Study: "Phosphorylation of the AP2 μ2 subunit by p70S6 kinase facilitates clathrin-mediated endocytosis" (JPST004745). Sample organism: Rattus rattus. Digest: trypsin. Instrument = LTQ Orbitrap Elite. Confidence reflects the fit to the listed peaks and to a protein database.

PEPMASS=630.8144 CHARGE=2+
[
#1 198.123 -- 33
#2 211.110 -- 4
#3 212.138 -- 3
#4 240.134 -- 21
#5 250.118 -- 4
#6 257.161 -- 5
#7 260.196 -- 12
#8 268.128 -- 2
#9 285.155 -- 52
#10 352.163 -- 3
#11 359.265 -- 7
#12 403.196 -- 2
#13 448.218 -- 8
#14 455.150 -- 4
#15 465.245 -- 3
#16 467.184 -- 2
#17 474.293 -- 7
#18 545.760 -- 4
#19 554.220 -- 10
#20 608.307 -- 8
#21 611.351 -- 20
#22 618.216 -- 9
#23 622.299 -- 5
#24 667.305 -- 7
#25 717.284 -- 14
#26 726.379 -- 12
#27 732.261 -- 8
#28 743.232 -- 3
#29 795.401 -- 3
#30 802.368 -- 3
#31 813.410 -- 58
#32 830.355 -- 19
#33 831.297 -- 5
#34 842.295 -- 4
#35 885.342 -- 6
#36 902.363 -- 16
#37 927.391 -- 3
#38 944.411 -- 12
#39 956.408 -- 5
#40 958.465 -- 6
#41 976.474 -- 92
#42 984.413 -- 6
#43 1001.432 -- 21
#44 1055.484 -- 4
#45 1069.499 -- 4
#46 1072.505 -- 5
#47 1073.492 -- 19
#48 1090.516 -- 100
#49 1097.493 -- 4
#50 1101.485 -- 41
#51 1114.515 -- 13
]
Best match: [Carbamidomethyl]-LNYSDHDVIK [favoured, 75%]; else none of these [outside chance, 25%]
Observed mass: 1259.614 Da
Fragment assignments: 257.16: a2, 260.20: y2, 268.13: b2-NH3, 285.16: b2, 352.16: int(HDV), 359.27: y3, 448.22: b3, 455.15: int(SDHD), 465.25: int(HDVI), 474.29: y4, 545.76: y9²⁺, 611.35: y5, 622.30: prec-NH3²⁺, 726.38: y6, 795.40: y7-H2O, 813.41: y7, 885.34: b7-NH3, 902.36: b7, 958.47: y8-H2O, 976.47: y8, 984.41: b8-NH3, 1001.43: b8, 1072.51: y9-H2O, 1073.49: y9-NH3, 1090.52: y9, 1097.49: b9-NH3, 1114.52: b9